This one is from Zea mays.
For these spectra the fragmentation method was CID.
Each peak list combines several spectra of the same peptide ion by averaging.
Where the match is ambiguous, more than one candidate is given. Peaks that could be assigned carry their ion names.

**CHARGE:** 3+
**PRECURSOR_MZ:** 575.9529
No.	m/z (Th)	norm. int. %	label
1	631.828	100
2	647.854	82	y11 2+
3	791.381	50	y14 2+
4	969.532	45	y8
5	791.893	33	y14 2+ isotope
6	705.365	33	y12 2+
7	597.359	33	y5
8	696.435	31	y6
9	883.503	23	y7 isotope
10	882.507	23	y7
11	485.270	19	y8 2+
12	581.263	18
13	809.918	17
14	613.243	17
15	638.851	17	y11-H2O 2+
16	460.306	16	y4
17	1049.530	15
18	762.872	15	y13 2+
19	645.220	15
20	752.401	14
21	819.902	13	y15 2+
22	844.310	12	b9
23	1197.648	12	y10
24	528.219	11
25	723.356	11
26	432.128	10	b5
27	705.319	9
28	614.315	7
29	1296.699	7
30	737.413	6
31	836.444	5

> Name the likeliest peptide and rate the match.
SGGDDPDLSWVHTLVK
Chance of being right: 0.99

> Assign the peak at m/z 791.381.
m/z 791.381: y14 2+, the last 14 residues (GDDPDLSWVHTLVK), charge 2+.

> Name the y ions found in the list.
y4, y5, y6, y7, y8, y10, y11, y12, y13, y14 and y15.

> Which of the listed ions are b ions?
b5 and b9.